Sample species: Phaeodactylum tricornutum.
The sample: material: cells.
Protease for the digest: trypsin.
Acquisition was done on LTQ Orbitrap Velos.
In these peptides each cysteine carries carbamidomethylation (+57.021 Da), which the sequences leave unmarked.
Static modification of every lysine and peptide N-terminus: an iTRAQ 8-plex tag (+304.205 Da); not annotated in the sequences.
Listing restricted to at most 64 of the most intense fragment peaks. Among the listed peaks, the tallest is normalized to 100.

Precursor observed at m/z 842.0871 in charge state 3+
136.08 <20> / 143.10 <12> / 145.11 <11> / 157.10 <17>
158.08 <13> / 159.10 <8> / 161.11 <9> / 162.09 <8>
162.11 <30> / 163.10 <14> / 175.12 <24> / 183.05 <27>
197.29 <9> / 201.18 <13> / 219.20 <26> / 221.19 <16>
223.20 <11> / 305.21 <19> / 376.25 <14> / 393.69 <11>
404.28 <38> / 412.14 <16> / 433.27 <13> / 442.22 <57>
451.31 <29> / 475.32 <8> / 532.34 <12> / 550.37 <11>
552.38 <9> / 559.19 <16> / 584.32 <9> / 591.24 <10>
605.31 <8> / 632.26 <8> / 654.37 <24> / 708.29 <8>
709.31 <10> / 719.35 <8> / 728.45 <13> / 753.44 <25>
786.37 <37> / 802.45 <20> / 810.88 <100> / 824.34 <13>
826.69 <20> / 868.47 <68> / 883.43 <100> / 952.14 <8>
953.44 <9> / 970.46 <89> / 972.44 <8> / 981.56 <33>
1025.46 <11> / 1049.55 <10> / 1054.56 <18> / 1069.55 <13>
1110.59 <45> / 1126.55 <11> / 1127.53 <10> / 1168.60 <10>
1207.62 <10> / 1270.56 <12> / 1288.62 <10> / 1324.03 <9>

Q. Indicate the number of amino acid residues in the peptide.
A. Its length is 22 residues.

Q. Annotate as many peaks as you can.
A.
immonium Y 136.08
int. GV 157.10
y1 175.12
intact tag 305.21
y7(2+) 393.69
b1 404.28
y8(2+) 442.22
b3 654.37
b4 753.44
y7 786.37
b5 868.47
y8 883.43
y9-17 953.44
y9 970.46
b6 981.56
b7 1110.59
y11 1126.55

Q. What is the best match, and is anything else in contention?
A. VSYVDLEGSGSGVSPPVNEGDR
Confidence in the match: 99%

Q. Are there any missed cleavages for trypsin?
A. None.

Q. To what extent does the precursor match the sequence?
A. Calc. m/z 842.0871, error 0.0 ppm.

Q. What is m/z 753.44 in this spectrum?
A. The m/z 753.44 peak is b4, meaning the first 4 residues (VSYV), charge 1+.

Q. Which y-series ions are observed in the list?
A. y1, y7, y8, y9 and y11.